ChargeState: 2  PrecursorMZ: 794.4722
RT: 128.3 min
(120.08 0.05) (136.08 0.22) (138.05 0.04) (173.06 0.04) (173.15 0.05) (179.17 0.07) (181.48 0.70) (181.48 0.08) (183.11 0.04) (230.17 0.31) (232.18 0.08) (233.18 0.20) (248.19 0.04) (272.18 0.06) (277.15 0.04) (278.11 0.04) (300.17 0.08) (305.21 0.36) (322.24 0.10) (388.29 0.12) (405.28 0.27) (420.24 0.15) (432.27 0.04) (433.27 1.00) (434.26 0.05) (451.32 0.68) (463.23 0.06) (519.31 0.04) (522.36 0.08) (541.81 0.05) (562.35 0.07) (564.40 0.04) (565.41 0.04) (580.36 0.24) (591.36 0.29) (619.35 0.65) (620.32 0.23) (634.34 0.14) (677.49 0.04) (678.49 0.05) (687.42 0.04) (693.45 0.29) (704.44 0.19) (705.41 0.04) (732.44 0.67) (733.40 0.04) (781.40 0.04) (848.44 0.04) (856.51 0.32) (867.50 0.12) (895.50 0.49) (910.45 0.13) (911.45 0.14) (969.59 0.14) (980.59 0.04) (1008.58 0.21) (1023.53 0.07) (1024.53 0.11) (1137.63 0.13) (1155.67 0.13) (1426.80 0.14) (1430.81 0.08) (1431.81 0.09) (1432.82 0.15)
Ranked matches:
* [+304.2071]-QWLYLEK[+304.2071] | almost certain, 99%
Molecular formula: C64[13C]14H120N12[15N]4O18; Theoretical neutral mass: 1586.9318 Da; Matched intensity: 64%; Backbone bonds with an ion: 6 of 6; Measured neutral mass: 1586.930 Da; Order not fixed by the main ion series: none
What each peak is: 136.08: immonium Y, 272.18: internal WL-CO, 277.15: internal LY, 300.17: internal WL, 305.21: intact tag, 405.28: a1, 420.24: y4-NH3++, 433.27: b1, 451.32: y1, 463.23: internal WLY, 562.35: y2-H2O, 580.36: y2, 591.36: a2, 619.35: b2, 693.45: y3, 704.44: a3, 732.44: b3, 856.51: y4, 867.50: a4, 895.50: b4, 969.59: y5, 980.59: a5, 1008.58: b5, 1137.63: b6, 1155.67: y6

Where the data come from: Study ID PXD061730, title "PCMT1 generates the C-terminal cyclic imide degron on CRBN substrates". The study covers Homo sapiens and Mus musculus. Conditions of this sample: run type: fraction series; material: hippocampus; tmt channels: wild type and Crbn knockout mice (4 each); fraction: 4. The protease used was trypsin. Spectra were acquired by HCD fragmentation; the instrument was Orbitrap Eclipse.